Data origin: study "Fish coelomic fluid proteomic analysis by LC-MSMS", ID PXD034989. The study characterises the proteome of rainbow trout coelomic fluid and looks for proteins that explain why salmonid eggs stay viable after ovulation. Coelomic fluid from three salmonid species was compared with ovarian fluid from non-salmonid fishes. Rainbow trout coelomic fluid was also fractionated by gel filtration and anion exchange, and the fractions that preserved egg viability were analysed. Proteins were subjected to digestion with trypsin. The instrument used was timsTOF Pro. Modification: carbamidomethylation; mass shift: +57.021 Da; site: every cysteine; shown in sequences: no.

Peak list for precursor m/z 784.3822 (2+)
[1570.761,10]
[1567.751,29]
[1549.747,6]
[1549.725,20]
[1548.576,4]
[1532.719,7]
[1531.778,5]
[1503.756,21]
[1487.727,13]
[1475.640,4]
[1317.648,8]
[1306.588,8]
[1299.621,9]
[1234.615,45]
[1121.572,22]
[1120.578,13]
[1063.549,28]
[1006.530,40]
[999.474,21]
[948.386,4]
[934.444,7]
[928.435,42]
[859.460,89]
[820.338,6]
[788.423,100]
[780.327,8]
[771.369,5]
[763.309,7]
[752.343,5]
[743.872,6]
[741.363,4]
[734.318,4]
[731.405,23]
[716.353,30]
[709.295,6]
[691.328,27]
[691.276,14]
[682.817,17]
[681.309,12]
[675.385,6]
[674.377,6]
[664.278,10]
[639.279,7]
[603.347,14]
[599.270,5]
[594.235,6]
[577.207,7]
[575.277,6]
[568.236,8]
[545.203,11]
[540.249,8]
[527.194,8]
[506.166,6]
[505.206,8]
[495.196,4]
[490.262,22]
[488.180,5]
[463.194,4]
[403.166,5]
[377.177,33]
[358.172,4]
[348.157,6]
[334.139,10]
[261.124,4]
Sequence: SVM(+15.99)NGGFAGGALISDR
Estimated probability: 0.99
PTMs: oxidation on M3 | Elemental formula: C65H106N20O23S | Calculated mass: 1566.7460 Da | Bonds covered: 12 of 15 | Precursor neutral mass: 1566.750 Da | Residues the ladder does not order: S1-V2, S14-R16
Peak identities: {"334.139": "b3", "377.177": "y3", "488.180": "b5-NH3", "490.262": "y4", "505.206": "b5", "545.203": "b6-NH3", "603.347": "y5", "674.377": "y6", "682.817": "y14-NH3^2", "691.328": "y14^2", "709.295": "b7", "731.405": "y7", "752.343": "a8", "763.309": "b8-NH3", "780.327": "b8", "788.423": "y8", "859.460": "y9", "948.386": "b11-NH3", "1006.530": "y10", "1063.549": "y11", "1120.578": "y12", "1234.615": "y13", "1317.648": "y14-CH4SO", "1567.751": "p"}